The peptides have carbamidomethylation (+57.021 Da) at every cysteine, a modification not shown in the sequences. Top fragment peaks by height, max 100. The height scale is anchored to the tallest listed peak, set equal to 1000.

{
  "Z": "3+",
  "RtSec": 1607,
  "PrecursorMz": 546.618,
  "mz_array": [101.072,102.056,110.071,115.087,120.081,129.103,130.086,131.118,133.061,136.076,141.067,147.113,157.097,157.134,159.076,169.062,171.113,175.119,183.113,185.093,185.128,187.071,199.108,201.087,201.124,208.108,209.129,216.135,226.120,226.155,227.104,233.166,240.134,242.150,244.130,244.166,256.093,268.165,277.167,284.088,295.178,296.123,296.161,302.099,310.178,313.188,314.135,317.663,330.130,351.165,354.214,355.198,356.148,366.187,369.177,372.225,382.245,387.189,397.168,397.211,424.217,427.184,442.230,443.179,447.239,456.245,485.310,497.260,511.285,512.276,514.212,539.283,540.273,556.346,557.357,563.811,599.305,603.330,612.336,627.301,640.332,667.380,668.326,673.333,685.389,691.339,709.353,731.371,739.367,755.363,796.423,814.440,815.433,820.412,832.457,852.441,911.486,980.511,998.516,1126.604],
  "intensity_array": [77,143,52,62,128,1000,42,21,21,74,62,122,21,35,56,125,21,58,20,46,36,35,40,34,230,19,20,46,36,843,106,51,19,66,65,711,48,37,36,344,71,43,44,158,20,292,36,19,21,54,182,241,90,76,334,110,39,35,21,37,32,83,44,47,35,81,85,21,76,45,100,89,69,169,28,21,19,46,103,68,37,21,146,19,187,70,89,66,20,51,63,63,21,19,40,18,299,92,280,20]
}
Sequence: EGDIPKSPEEAIQPK
Certainty: confident, 99%
Share of listed intensity explained: 70%
Source protein: Thioredoxin domain-containing protein 2 (TXNDC2, Q86VQ3)
Residues: 311-325
Precursor neutral mass: 1636.832 Da
Stretches of unproven order: E1-G2
Matched peaks: 101.07 (immonium Q); 102.06 (a1+); 129.10 (y1-H2O+); 130.09 (y1-NH3+); 147.11 (y1+); 159.08 (a2+); 169.06 (b2-H2O+); 187.07 (b2+); 226.16 (y2-H2O+); 244.17 (y2+); 284.09 (b3-H2O+); 295.18 (int PKS-H2O); 296.12 (int SPE-H2O); 302.10 (b3+); 313.19 (int PKS); 314.14 (int SPE); 330.13 (int EEA); 354.21 (y3-H2O+); 355.20 (y3-NH3+); 356.15 (int PEE); 372.23 (y3+); 427.18 (int PEEA); 442.23 (int KSPE); 443.18 (int SPEE); 447.24 (y8-H2O++); 456.25 (y8++); 485.31 (y4+); 539.28 (int PKSPE); 556.35 (y5+); 563.81 (y10++); 603.33 (y11-H2O++); 612.34 (y11++); 640.33 (b6+); 667.38 (y6-H2O+); 668.33 (int PKSPEE); 685.39 (y6+); 709.35 (b7-H2O+); 796.42 (y7-H2O+); 814.44 (y7+); 911.49 (y8+); 980.51 (y9-H2O+); 998.52 (y9+); 1126.60 (y10+)

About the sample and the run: Sample: Homo sapiens. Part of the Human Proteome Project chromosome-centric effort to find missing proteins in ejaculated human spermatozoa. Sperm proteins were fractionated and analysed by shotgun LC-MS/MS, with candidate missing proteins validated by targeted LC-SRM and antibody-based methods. Recorded for this sample: material: ejaculated spermatozoa. The proteins had been digested by trypsin. Fragmentation used: HCD.